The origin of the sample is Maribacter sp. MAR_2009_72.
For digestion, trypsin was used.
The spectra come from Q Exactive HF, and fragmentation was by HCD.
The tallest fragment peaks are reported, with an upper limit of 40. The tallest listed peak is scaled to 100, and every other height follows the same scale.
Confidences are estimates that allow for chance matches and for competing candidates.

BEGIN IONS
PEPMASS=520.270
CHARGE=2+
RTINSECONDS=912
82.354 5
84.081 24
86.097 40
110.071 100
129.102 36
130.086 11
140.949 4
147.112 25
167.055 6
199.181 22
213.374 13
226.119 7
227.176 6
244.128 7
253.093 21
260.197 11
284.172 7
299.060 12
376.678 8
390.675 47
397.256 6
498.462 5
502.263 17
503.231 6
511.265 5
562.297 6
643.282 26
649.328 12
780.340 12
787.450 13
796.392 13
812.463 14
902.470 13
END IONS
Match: HDGVYAHIK
Posterior probability: 99%
Other contenders: none found
Modified residues: none
Formula: C47H70N14O13
Calculated mass: 1038.5247 Da
Share of listed intensity explained: 70%
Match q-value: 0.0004
Stretches of unproven order: G3-A6
Annotated peaks: 110.071 is imm(H), 390.675 is b7++, 86.097 is imm(L/I), 129.102 is y1-H2O, 643.282 is b6, 147.112 is y1, 84.081 is imm(K-NH3), 253.093 is b2, 787.450 is y7, 902.470 is y8, 780.340 is b7, 260.197 is y2, 130.086 is y1-NH3, 397.256 is y3, 511.265 is precursor-H2O++